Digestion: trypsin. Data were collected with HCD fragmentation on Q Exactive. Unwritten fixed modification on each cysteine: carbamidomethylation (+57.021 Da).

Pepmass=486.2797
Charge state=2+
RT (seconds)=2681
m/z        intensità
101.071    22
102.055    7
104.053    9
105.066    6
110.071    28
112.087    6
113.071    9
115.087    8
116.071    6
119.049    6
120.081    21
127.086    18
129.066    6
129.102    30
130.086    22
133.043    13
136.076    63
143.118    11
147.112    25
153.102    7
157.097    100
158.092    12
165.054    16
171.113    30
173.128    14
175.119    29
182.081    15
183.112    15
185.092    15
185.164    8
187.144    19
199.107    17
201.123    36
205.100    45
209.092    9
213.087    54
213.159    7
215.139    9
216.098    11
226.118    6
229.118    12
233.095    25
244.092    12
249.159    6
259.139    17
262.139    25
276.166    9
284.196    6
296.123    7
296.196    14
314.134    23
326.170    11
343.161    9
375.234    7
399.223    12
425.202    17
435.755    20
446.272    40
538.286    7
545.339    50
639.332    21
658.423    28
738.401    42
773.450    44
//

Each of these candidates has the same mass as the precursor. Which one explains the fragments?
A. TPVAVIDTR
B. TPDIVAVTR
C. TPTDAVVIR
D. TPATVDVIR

B, namely TPDIVAVTR. The counts of b and y ions that match are 5 for A, 10 for B, 4 for C and 4 for D.

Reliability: near certain, 99%
Annotated peaks:
175.12 → y1
276.17 → y2
375.23 → y3
446.27 → y4
545.34 → y5
658.42 → y6
773.45 → y7
435.76 → y8(2+)
199.11 → b2
314.13 → b3
158.09 → y1-NH3
259.14 → y2-NH3
296.12 → b3-H2O
171.11 → a2
284.20 → internal-IVA
326.17 → internal-PDI
399.22 → internal-DIVA
112.09 → imm R-NH3